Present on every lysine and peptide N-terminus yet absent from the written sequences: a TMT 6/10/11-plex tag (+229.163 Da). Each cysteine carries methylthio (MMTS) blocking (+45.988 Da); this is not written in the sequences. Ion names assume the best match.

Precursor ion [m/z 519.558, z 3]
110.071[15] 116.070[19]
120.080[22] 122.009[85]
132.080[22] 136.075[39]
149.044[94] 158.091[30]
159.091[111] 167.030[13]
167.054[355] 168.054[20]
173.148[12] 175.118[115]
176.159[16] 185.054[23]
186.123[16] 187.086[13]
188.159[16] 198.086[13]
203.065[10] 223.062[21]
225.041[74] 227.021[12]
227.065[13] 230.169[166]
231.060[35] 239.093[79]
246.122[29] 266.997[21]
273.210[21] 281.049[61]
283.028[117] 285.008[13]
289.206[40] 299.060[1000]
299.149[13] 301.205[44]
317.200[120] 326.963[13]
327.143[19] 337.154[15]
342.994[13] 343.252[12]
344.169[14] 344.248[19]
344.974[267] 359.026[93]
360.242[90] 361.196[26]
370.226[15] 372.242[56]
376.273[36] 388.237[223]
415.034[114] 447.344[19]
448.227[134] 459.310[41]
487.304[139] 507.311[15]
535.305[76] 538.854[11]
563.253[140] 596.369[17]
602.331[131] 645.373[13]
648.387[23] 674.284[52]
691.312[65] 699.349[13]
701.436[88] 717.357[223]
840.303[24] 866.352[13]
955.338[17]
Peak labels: 175.12 = y1 +R; 361.20 = y2 +W; 448.23 = y3 +S; 563.25 = y4 +D; 691.31 = y5 +Q; 840.30 = y6 +C; 955.34 = y7 +D; 317.20 = b1 +S; 388.24 = b2 +A; 487.30 = b3 +V; 602.33 = b4 +D; 717.36 = b5 +D; 866.35 = b6 +C; 158.09 = y1-17; 344.17 = y2-17; 674.28 = y5-17; 337.15 = y5-18^2+; 370.23 = b2-18; 699.35 = b5-18; 289.21 = a1; 360.24 = a2; 459.31 = a3; 159.09 = immonium W; 230.17 = whole tag
Assignment: SAVDDCQDSWR
Confidence: secure, 99%
Modified residues: only the fixed ones; Chemical formula: C60[13C]4H98N17[15N]O23S2; Calculated monoisotopic mass: 1555.6598 Da; Explained intensity: 38%; Cleavages seen: 10 of 10; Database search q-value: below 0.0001; Measured neutral mass: 1555.652 Da

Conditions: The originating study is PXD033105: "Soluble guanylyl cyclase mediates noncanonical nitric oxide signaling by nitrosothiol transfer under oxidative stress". Organisms in this study: Mus musculus and Rattus norvegicus. The protein sample was treated with trypsin for digestion. For these measurements the instrument was Q Exactive HF.